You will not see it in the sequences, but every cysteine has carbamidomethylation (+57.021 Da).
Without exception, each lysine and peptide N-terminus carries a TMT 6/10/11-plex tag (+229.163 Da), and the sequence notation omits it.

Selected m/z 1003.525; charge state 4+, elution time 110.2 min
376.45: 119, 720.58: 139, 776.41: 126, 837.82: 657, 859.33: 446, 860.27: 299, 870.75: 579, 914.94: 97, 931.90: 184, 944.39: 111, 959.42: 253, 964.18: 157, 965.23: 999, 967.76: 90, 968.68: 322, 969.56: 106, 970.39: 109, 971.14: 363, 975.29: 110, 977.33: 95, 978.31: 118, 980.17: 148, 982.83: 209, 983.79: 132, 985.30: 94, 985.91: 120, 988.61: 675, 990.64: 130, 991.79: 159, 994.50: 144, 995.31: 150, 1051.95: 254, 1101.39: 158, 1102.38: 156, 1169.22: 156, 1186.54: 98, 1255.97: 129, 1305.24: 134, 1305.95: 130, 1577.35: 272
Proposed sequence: TPDEVLEAEAEPKAEEELAVDSVLEPEQEK
Match probability: 60%
Alternatives: another sequence or form (prob. 40%)
Peak annotations:
y5 859.33
y6 +E 988.61
y7 +L 1101.39
b19++ 1255.97
b20++ +V 1305.24
b7-H2O 995.31
y6-H2O or b14++ 970.39
y5 isotope 860.27

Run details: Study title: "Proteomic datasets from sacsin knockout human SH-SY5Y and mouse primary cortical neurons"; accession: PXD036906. The sample analysed here came from Mus musculus. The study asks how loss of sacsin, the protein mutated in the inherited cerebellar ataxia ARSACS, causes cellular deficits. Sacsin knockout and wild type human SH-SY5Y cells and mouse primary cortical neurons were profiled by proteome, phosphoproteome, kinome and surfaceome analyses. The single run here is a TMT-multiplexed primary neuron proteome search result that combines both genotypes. The sample was digested using trypsin. The data were collected using CID fragmentation. MS2 resolution: low (0.5 m/z tolerance).